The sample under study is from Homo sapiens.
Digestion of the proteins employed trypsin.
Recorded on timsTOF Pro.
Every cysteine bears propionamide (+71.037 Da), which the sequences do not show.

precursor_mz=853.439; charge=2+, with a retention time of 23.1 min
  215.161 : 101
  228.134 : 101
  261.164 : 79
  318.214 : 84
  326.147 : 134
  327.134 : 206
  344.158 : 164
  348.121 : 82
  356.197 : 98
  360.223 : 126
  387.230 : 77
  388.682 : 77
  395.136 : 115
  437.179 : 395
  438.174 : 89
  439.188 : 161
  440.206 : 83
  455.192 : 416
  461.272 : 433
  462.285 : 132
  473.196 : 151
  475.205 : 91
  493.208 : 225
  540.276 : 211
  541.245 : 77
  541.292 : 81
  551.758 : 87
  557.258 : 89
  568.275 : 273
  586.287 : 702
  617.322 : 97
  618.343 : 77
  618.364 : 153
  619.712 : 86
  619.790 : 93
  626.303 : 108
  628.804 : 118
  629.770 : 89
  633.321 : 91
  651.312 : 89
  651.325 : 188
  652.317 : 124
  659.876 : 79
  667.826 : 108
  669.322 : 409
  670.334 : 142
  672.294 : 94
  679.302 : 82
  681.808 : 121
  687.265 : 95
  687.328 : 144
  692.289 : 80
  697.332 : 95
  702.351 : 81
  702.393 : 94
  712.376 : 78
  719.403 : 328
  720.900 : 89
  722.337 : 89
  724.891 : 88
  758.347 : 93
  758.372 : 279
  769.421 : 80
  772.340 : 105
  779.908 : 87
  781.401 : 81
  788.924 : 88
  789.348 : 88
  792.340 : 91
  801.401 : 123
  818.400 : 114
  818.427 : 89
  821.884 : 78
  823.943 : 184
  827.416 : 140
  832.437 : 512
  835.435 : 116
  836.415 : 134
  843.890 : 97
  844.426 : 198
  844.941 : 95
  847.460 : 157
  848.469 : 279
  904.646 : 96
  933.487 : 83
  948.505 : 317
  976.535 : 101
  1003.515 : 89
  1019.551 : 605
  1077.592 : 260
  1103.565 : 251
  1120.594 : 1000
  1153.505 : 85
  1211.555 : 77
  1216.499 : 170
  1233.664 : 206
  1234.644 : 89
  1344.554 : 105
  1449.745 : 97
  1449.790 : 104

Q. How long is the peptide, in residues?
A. Peptide length = 15 residues.

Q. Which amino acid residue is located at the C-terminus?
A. That is lysine (K).

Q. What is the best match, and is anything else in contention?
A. EQSQLTATQTR(cit)TVNK
Est. probability: 0.85
Competing matches: another sequence or form (confidence 0.15)

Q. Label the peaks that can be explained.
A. 326.15 (internal QSQ-H2O) | 327.13 (b_3-H2O) | 344.16 (internal QSQ) | 360.22 (y_3) | 455.19 (b_4-H2O) | 461.27 (y_4) | 473.20 (b_4) | 568.28 (b_5-H2O) | 586.29 (b_5) | 618.36 (y_5) | 669.32 (b_6-H2O) | 687.33 (b_6) | 719.40 (y_6) | 724.89 (y_13²⁺) | 758.37 (b_7) | 779.91 (y_14-H2O²⁺) | 788.92 (y_14²⁺) | 844.43 (precursor-H2O²⁺) | 844.94 (precursor-NH3²⁺) | 847.46 (y_7) | 948.51 (y_8) | 1019.55 (y_9) | 1103.57 (y_10-NH3) | 1120.59 (y_10) | 1233.66 (y_11)

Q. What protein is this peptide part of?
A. Pre-mRNA-processing-splicing factor 8 (PRPF8, Q6P2Q9), residues 2035 to 2049.

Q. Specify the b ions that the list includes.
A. b4, b5, b6 and b7.

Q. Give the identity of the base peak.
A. The ion at m/z 1120.594 is y_10, corresponding to the last 10 residues (TATQTRTVNK), charge 1+.